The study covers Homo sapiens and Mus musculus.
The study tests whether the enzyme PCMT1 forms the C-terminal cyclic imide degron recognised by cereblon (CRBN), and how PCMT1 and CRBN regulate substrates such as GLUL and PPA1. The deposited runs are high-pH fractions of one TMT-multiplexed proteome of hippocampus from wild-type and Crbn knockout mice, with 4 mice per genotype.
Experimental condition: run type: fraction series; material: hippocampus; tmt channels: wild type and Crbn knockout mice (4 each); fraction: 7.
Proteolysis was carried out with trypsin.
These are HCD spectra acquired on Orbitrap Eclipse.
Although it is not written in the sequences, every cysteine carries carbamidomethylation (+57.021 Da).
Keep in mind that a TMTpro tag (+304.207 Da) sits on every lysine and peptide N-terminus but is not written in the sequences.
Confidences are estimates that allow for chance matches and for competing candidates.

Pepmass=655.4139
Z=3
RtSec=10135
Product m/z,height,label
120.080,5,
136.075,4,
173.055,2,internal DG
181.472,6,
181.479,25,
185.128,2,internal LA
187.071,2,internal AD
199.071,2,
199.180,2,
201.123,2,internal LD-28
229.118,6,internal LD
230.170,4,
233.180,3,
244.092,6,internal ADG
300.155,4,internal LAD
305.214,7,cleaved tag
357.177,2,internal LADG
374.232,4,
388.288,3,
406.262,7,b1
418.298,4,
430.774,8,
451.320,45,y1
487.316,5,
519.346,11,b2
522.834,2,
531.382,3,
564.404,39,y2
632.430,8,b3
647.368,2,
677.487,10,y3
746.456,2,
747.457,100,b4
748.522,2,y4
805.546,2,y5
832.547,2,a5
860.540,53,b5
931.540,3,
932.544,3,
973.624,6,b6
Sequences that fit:
- TLLDILADGAILK [almost certain]
PTMs: only the fixed ones
Chemical formula: C78[13C]14H160N16[15N]4O25
Monoisotopic mass: 1963.2215 Da
Error: -0.8 ppm
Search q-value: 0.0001
Order not fixed by the main ion series: A7-D8